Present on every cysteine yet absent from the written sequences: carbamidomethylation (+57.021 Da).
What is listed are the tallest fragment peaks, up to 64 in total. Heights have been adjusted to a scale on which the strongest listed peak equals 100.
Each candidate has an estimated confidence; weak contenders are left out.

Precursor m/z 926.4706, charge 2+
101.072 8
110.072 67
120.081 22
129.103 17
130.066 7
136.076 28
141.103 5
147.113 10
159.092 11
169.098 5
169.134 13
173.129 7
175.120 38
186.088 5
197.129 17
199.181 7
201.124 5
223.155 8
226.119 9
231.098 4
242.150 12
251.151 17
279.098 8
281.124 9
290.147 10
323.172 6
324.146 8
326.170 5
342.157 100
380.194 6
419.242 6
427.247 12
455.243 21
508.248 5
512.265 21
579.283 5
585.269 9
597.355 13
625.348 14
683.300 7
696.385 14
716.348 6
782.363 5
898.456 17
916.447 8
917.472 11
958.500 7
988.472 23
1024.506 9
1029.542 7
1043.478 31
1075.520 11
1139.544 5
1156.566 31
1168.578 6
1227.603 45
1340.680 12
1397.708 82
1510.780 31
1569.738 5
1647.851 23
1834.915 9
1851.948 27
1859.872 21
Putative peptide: FGHLGLAINFVTYEDR
Match confidence: 0.99
Mods: none | Elemental formula: C86H126N22O24 | Calculated mass: 1850.9315 Da | Cleavages seen: 11 of 15 | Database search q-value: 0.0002 | Source protein: Probable eukaryotic initiation factor 4A (Tb10.70.3290, Q38BK1) | Taxon: Trypanosoma brucei | Observed mass: 1850.927 Da | Order not shown by the fragments: F1-G2, N9-F10, T12-E14
Peak assignments: [(175.120, "y1"), (290.147, "y2"), (683.300, "y5"), (782.363, "y6"), (1043.478, "y8"), (1156.566, "y9"), (1227.603, "y10"), (1340.680, "y11"), (1397.708, "y12"), (1510.780, "y13"), (1647.851, "y14"), (342.157, "b3"), (455.243, "b4"), (512.265, "b5"), (625.348, "b6"), (696.385, "b7"), (1139.544, "y9-NH3"), (324.146, "b3-H2O"), (427.247, "a4"), (597.355, "a6"), (917.472, "p-H2O²⁺"), (1851.948, "p"), (173.129, "int. VT-CO"), (201.124, "int. VT"), (223.155, "int. HL-CO"), (242.150, "int. GLA"), (251.151, "int. HL"), (110.072, "imm(H)"), (120.081, "imm(F)"), (136.076, "imm(Y)")]

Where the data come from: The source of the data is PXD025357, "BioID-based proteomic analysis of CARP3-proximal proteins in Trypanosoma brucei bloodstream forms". Sample organism: Trypanosoma brucei. Experimental condition: material: cells; time: bloodstream form. Protease for the digest: trypsin. The data come from Q Exactive. Fragments with a clear isotope pattern were recalculated as singly charged ions.